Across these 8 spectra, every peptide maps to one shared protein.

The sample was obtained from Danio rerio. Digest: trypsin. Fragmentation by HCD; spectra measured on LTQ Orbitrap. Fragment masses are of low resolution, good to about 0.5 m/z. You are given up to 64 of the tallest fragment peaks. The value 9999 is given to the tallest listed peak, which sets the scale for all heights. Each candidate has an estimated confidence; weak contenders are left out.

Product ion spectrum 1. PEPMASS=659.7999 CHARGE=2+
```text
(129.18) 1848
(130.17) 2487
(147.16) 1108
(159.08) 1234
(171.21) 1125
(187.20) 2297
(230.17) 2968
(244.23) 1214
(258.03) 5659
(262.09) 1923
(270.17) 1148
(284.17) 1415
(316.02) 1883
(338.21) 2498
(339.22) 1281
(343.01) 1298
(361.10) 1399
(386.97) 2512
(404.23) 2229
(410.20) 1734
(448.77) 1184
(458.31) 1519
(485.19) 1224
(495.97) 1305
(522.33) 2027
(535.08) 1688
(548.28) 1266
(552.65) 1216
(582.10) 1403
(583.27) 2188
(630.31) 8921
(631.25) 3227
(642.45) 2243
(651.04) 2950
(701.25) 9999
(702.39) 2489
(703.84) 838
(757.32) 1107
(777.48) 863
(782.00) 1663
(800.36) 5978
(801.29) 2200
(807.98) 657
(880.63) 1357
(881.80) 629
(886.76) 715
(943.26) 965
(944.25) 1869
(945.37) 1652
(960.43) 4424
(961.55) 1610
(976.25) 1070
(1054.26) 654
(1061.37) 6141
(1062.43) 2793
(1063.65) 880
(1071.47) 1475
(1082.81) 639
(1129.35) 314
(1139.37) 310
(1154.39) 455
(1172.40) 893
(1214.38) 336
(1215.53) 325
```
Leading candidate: AWTC(cam)VAPEC(cam)PK
How sure: 0.99
Other contenders: none close
Peak identities:
| m/z | ion |
|---|---|
| 701.25 | y6+ |
| 630.31 | y5+ |
| 1061.37 | y9+ |
| 800.36 | y7+ |
| 258.03 | b2+ |
| 960.43 | y8+ |
| 631.25 | y5+ iso1 |
| 230.17 | a2+ |
| 651.04 | precursor-H2O++ |
| 1062.43 | y9+ iso1 |
| 702.39 | y6+ iso1 |
| 404.23 | y3+ |
| 801.29 | y7+ iso1 |
| 129.18 | y1-H2O+ |
| 961.55 | y8+ iso1 |
| 159.08 | W immonium |
| 244.23 | y2+ |
| 147.16 | y1+ |
| 1172.40 | b10+ |
| 1154.39 | b10-H2O+ |

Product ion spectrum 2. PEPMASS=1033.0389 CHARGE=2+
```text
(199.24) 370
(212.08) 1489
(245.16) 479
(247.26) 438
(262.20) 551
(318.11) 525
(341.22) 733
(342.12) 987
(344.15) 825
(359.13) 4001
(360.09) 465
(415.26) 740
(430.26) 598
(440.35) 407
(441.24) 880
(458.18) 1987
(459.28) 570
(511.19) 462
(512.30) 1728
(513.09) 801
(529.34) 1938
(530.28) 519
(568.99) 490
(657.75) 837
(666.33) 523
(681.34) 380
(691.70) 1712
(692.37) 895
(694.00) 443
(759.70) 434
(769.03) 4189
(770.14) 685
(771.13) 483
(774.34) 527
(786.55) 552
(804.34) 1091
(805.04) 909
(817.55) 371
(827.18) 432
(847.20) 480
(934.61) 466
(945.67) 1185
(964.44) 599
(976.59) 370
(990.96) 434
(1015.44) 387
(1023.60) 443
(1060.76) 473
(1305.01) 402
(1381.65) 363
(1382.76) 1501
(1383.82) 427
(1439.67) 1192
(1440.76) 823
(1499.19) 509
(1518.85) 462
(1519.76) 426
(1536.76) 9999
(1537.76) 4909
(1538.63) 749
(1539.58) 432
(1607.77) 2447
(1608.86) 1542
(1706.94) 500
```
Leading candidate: NPFVAPGPPQDLEITNISR
How sure: 0.99
Other contenders: none close
Peak identities:
| m/z | ion |
|---|---|
| 1536.76 | y14+ |
| 1537.76 | y14+ iso1 |
| 769.03 | y14++ |
| 359.13 | b3+ |
| 1607.77 | y15+ |
| 458.18 | b4+ |
| 529.34 | b5+ |
| 512.30 | b5-NH3+ |
| 691.70 | y12++ |
| 1608.86 | y15+ iso1 |
| 1382.76 | y12+ |
| 212.08 | b2+ |
| 1439.67 | y13+ |
| 945.67 | y8+ |
| 804.34 | y15++ |
| 342.12 | b3-NH3+ |
| 441.24 | b4-NH3+ |
| 1440.76 | y13+ iso1 |
| 341.22 | b3-H2O+ |
| 430.26 | a4+ |
| 459.28 | b4+ iso1 |
| 262.20 | y2+ |
| 666.33 | b7-NH3+ |
| 530.28 | b5+ iso1 |
| 1706.94 | y16+ |
| 245.16 | y2-NH3+ |
| 360.09 | b3+ iso1 |
| 511.19 | b5-H2O+ |
| 1518.85 | y14-H2O+ |
| 1383.82 | y12+ iso1 |

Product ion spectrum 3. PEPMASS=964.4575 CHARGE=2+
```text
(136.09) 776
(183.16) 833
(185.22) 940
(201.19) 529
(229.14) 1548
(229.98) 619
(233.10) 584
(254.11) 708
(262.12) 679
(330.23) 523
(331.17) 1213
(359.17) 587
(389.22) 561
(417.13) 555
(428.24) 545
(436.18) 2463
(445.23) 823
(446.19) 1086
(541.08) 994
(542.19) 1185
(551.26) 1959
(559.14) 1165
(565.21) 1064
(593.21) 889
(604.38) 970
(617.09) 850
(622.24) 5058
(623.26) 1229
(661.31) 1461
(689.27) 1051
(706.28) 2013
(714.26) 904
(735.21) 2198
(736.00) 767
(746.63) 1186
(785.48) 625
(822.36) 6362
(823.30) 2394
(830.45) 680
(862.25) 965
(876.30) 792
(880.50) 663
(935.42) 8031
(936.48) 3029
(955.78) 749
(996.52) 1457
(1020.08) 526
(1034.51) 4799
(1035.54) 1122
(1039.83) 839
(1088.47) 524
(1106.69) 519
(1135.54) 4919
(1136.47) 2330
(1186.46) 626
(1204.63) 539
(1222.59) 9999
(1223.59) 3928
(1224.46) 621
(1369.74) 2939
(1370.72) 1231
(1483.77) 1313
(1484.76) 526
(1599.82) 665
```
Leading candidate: IDTDNFSTVLSIADC(cam)TR
How sure: 0.99
Other contenders: none close
Peak identities:
| m/z | ion |
|---|---|
| 1222.59 | y11+ |
| 935.42 | y8+ |
| 822.36 | y7+ |
| 622.24 | y5+ |
| 1135.54 | y10+ |
| 1034.51 | y9+ |
| 1223.59 | y11+ iso1 |
| 936.48 | y8+ iso1 |
| 1369.74 | y12+ |
| 436.18 | y3+ |
| 823.30 | y7+ iso1 |
| 1136.47 | y10+ iso1 |
| 735.21 | y6+ |
| 706.28 | b6+ |
| 551.26 | y4+ |
| 229.14 | b2+ |
| 1483.77 | y13+ |
| 1370.72 | y12+ iso1 |
| 623.26 | y5+ iso1 |
| 542.19 | b5-NH3+ |
| 559.14 | b5+ |
| 1035.54 | y9+ iso1 |
| 689.27 | b6-NH3+ |
| 541.08 | b5-H2O+ |
| 445.23 | b4+ |
| 876.30 | b8-H2O+ |
| 417.13 | a4+ |
| 428.24 | b4-NH3+ |
| 1204.63 | y11-H2O+ |
| 201.19 | a2+ |
| 1484.76 | y13+ iso1 |
| 1088.47 | b10-H2O+ |
| 330.23 | b3+ |
| 1106.69 | b10+ |

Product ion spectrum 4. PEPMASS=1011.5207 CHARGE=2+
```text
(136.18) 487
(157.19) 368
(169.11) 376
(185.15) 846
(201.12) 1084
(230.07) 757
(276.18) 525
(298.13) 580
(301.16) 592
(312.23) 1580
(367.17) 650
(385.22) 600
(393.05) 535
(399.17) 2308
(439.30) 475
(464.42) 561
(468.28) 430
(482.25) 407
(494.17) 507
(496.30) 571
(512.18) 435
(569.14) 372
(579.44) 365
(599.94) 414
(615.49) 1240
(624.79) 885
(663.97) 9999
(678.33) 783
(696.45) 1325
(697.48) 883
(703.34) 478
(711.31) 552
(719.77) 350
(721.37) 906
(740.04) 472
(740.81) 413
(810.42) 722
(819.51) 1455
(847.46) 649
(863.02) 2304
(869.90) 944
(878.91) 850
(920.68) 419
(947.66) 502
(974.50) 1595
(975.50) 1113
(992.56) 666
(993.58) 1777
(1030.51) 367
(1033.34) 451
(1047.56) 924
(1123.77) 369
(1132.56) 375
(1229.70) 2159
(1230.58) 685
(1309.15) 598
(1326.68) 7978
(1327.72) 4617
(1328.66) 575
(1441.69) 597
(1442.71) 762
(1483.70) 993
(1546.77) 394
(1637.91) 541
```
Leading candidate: LAISPVDPPGTPNC(cam)IDVTR
How sure: 0.99
Other contenders: none close
Peak identities:
| m/z | ion |
|---|---|
| 663.97 | y12++ |
| 1326.68 | y12+ |
| 1327.72 | y12+ iso1 |
| 863.02 | y16++ |
| 1229.70 | y11+ |
| 974.50 | y8+ |
| 819.51 | y15++ |
| 696.45 | b7+ |
| 615.49 | y11++ |
| 975.50 | y8+ iso1 |
| 721.37 | y13++ |
| 185.15 | b2+ |
| 678.33 | b7-H2O+ |
| 810.42 | y15-H2O++ |
| 1230.58 | y11+ iso1 |
| 367.17 | b4-H2O+ |
| 385.22 | b4+ |
| 1441.69 | y13+ |
| 298.13 | b3+ |
| 464.42 | b5-H2O+ |
| 1637.91 | y15+ |
| 276.18 | y2+ |
| 947.66 | b10+ |
| 482.25 | b5+ |
| 1132.56 | y10+ |
| 1030.51 | b11-H2O+ |

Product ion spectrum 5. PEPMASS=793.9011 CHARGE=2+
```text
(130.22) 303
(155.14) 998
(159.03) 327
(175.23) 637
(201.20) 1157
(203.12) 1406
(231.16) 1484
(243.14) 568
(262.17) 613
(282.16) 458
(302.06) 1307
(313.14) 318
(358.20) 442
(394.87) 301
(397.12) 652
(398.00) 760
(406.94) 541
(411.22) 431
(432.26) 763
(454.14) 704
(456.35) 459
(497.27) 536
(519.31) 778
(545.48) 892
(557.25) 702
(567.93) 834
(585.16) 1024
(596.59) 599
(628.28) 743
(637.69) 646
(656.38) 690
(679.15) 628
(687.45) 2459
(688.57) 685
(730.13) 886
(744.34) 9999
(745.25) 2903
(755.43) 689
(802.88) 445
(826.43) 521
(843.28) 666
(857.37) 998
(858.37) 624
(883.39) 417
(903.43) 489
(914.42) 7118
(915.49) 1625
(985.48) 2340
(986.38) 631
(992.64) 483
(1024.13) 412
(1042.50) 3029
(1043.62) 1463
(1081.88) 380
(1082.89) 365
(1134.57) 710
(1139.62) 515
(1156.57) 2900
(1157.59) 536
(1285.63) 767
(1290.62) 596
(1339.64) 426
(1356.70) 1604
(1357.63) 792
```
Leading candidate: VMAENGAGIGPASGISR
How sure: 0.99
Other contenders: none close
Peak identities:
| m/z | ion |
|---|---|
| 744.34 | y8+ |
| 914.42 | y10+ |
| 1042.50 | y12+ |
| 745.25 | y8+ iso1 |
| 1156.57 | y13+ |
| 687.45 | y7+ |
| 985.48 | y11+ |
| 915.49 | y10+ iso1 |
| 1356.70 | y15+ |
| 231.16 | b2+ |
| 1043.62 | y12+ iso1 |
| 203.12 | a2+ |
| 302.06 | b3+ |
| 585.16 | b6-NH3+ |
| 857.37 | y9+ |
| 1357.63 | y15+ iso1 |
| 519.31 | y5+ |
| 1285.63 | y14+ |
| 432.26 | y4+ |
| 656.38 | b7-NH3+ |
| 688.57 | y7+ iso1 |
| 843.28 | b9+ |
| 175.23 | y1+ |
| 986.38 | y11+ iso1 |
| 858.37 | y9+ iso1 |
| 262.17 | y2+ |
| 1157.59 | y13+ iso1 |
| 826.43 | b9-NH3+ |
| 1139.62 | y13-NH3+ |
| 358.20 | y3-NH3+ |
| 1339.64 | y15-NH3+ |
| 883.39 | b10-NH3+ |

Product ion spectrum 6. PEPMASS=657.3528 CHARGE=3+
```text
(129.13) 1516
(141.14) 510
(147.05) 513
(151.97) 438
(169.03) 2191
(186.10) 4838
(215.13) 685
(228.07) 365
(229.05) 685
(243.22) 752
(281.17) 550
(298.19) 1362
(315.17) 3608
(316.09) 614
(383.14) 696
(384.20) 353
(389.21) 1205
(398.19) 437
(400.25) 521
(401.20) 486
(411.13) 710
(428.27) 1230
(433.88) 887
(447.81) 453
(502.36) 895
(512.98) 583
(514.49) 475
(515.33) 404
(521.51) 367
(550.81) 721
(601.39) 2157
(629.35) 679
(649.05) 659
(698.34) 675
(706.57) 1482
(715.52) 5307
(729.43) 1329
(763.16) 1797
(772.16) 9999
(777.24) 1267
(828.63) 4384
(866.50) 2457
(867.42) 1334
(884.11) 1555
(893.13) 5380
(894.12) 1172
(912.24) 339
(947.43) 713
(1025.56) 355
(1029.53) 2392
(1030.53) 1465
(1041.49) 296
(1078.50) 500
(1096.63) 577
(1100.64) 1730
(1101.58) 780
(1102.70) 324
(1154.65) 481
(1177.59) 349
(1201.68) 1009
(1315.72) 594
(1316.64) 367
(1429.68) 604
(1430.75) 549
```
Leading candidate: GQEIINNTAYHQVIITR
How sure: 0.99
Other contenders: none close
Peak identities:
| m/z | ion |
|---|---|
| 772.16 | y13++ |
| 893.13 | y15++ |
| 715.52 | y12++ |
| 186.10 | b2+ |
| 828.63 | y14++ |
| 315.17 | b3+ |
| 866.50 | y7+ |
| 1029.53 | y8+ |
| 169.03 | b2-NH3+ |
| 601.39 | y5+ |
| 763.16 | y13-H2O++ |
| 1100.64 | y9+ |
| 884.11 | y15-H2O++ |
| 706.57 | y12-H2O++ |
| 1030.53 | y8+ iso1 |
| 298.19 | b3-NH3+ |
| 867.42 | y7+ iso1 |
| 729.43 | y6+ |
| 428.27 | b4+ |
| 389.21 | y3+ |
| 1201.68 | y10+ |
| 502.36 | y4+ |
| 433.88 | y7++ |
| 1101.58 | y9+ iso1 |
| 550.81 | y9++ |
| 411.13 | b4-NH3+ |
| 1429.68 | y12+ |
| 1315.72 | y11+ |
| 1430.75 | y12+ iso1 |
| 400.25 | a4+ |
| 1316.64 | y11+ iso1 |

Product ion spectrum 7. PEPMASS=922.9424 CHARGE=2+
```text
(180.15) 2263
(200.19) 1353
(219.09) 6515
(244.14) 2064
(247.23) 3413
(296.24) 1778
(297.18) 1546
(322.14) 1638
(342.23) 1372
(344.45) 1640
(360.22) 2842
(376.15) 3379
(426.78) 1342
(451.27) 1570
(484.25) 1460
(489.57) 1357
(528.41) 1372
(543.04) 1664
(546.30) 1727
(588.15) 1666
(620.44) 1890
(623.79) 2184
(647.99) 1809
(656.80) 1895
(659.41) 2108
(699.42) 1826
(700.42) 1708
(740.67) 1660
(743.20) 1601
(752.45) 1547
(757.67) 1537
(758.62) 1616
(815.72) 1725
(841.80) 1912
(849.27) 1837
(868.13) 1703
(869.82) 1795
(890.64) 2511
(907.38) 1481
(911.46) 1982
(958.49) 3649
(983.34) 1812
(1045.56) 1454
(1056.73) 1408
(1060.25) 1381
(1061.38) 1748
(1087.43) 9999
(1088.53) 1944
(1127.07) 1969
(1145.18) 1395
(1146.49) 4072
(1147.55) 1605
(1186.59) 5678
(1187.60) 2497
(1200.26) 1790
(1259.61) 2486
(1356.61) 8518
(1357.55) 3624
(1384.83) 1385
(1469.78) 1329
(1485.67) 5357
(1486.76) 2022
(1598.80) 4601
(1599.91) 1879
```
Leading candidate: M(ox)VLEGLVENTEYEFR
How sure: 0.99
Other contenders: none close
Peak identities:
| m/z | ion |
|---|---|
| 1087.43 | y8+ |
| 1356.61 | y11+ |
| 219.09 | a2+ |
| 1186.59 | y9+ |
| 1485.67 | y12+ |
| 1598.80 | y13+ |
| 958.49 | y7+ |
| 1357.55 | y11+ iso1 |
| 247.23 | b2+ |
| 360.22 | b3+ |
| 1187.60 | y9+ iso1 |
| 659.41 | b6+ |
| 1486.76 | y12+ iso1 |
| 1088.53 | y8+ iso1 |
| 1599.91 | y13+ iso1 |
| 546.30 | b5+ |
| 322.14 | y2+ |
| 451.27 | y3+ |
| 342.23 | b3-H2O+ |
| 528.41 | b5-H2O+ |

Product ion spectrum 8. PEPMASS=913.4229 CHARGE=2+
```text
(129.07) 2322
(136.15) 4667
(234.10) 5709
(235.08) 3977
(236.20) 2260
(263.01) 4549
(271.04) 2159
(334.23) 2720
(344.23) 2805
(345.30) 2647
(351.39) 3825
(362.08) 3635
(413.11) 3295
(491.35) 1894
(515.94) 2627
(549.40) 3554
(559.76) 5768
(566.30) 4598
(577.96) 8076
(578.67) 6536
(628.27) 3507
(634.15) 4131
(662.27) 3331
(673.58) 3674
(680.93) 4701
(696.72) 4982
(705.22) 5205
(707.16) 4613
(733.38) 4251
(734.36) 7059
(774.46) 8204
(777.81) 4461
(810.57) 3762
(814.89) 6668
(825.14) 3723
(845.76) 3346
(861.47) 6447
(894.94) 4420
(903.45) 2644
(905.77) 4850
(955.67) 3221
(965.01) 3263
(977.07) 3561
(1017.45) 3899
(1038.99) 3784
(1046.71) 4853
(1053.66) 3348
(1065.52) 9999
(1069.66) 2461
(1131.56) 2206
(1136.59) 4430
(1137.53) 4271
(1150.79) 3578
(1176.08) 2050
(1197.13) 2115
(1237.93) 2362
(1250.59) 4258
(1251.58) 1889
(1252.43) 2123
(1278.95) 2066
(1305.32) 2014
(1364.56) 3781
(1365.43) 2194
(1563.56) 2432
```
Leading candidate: VYAQNNAGM(ox)SPVSEQSK
How sure: 0.99
Other contenders: none close
Peak identities:
| m/z | ion |
|---|---|
| 1065.52 | y10+ |
| 774.46 | y7+ |
| 861.47 | y8+ |
| 234.10 | y2+ |
| 136.15 | Y immonium |
| 1136.59 | y11+ |
| 1250.59 | y12+ |
| 733.38 | a7+ |
| 1364.56 | y13+ |
| 362.08 | y3+ |
| 344.23 | y3-H2O+ |
| 334.23 | b3+ |
| 1563.56 | y15+ |
| 129.07 | y1-H2O+ |
| 1131.56 | b11-H2O+ |
| 1365.43 | y13+ iso1 |
| 491.35 | y4+ |
| 1251.58 | y12+ iso1 |

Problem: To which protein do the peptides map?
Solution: Titin isoform X1 (ttn.2, A0AC58GHF7).